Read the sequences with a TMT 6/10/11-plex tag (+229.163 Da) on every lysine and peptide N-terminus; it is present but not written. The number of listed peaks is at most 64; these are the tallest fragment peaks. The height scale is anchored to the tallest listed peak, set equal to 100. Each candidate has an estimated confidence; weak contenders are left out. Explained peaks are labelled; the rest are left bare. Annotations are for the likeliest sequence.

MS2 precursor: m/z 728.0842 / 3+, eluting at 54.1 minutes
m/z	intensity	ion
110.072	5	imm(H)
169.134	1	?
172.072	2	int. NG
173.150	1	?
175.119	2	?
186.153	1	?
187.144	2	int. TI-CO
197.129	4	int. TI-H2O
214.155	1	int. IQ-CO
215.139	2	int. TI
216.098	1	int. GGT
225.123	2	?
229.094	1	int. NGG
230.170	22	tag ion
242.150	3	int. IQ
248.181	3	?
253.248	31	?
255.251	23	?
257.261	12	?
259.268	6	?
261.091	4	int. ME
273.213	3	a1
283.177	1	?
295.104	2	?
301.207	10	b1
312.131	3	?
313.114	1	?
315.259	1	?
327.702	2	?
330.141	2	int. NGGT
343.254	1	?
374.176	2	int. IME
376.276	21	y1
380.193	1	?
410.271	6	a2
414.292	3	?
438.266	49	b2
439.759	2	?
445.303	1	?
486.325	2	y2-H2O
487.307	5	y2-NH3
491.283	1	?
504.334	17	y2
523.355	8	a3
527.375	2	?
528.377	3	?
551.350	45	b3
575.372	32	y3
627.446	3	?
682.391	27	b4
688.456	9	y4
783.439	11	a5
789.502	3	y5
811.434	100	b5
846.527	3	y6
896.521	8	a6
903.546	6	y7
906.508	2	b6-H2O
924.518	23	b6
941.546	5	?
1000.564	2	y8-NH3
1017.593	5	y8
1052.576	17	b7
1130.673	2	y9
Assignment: AHIMEIQINGGTIAQK - firm, 99%
Formula: C90[13C]8H166N24[15N]2O27S; Error: -1.7 ppm; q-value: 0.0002; Source protein: 60S ribosomal protein L3 (KIW84_065169, A0A9D4WFY5); Protein's organism: Pisum sativum; Stretches of unproven order: none

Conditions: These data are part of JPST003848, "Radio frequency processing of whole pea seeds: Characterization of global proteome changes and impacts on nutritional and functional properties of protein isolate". In terms of species, the sample is from Lathyrus oleraceus subsp. oleraceus. Conditions of this sample: material: seed protein isolate. The proteins underwent trypsin digestion. Spectra were acquired on Q Exactive.